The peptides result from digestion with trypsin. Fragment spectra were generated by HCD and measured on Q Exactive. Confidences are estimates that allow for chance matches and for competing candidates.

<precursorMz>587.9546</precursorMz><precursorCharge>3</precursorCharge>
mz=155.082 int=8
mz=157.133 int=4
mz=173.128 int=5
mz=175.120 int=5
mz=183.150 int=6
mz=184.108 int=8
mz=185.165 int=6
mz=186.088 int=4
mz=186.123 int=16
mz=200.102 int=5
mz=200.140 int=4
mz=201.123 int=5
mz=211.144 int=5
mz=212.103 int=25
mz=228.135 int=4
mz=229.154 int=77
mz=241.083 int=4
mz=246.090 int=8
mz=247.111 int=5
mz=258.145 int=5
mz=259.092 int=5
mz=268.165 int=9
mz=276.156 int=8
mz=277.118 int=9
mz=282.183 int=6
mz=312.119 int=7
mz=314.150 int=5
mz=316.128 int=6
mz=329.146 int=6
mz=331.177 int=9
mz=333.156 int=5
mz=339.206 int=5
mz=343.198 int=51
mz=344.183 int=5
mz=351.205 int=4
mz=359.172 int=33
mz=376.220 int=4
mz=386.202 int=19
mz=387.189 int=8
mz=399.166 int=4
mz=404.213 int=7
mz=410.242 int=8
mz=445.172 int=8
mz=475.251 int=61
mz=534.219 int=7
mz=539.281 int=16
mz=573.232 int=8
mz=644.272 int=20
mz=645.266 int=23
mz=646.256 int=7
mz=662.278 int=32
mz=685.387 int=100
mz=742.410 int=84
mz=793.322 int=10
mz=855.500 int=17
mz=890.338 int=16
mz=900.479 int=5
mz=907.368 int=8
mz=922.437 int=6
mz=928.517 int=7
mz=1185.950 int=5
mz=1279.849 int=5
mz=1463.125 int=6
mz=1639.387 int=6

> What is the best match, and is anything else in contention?
QGFEEAMNLGPLAQEK (99%)

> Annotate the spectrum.
685.387: y6
742.410: y7
475.251: y4
343.198: y6^2
662.278: b6
644.272: b6-18
386.202: y3-18
855.500: y8
539.281: internal PLAQE
890.338: b8-17
793.322: b7
277.118: internal FE
268.165: internal LGP
445.172: b4-17
410.242: internal PLAQ
387.189: y3-17
246.090: internal MN
907.368: b8
155.082: internal GP
276.156: y2
573.232: b5-18
404.213: y3
183.150: internal PL-28
316.128: b3-17
282.183: internal PLA
329.146: internal AQE
259.092: internal EE
333.156: b3
211.144: internal PL
200.102: internal AQ
258.145: y2-18
339.206: internal GPLA
228.135: internal NL
200.140: internal NL-28
241.083: internal EE-18
186.088: b2

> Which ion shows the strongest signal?
m/z 685.387 is y6: the last 6 residues (PLAQEK), charge 1+.

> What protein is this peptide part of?
Elongation factor 2 (fusA, A0A8J8TED6, Candidatus Methanomassiliicoccus), residues 565 to 580.